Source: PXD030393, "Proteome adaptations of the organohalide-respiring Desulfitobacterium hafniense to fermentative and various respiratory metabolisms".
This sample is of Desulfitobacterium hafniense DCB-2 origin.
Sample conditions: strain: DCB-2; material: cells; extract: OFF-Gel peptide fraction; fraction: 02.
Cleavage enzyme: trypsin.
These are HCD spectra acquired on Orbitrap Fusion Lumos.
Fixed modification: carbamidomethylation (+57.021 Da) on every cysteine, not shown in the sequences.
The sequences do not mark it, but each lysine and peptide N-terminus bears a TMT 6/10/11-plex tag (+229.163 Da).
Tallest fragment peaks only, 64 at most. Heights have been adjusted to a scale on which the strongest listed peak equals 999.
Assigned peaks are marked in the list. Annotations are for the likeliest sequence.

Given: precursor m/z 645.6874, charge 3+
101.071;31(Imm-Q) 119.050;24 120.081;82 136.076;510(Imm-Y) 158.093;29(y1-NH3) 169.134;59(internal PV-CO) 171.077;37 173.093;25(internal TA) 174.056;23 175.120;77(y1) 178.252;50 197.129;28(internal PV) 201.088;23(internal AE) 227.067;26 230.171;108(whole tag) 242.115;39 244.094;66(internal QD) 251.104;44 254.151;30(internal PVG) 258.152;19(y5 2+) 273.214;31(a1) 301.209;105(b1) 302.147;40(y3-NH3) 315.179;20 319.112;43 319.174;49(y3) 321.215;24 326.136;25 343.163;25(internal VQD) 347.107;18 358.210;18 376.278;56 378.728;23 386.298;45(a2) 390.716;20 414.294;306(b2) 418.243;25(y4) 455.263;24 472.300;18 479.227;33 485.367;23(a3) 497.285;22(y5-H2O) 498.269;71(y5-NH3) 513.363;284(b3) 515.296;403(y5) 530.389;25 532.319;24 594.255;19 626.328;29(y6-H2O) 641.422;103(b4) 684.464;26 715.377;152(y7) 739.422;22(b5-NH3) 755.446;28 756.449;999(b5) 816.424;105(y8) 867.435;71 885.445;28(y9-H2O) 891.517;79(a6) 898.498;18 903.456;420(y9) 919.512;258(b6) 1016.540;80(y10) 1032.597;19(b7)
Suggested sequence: AIVQDYISTAEPVGSR
Certainty: 99%
Other candidates: none found
Bonds covered: 13 of 15 | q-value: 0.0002 | Source protein: Heat-inducible transcription repressor HrcA (hrcA, B8FUN6) | Neutral mass: 1934.040 Da | Residues the ladder does not order: A10-E11, G14-S15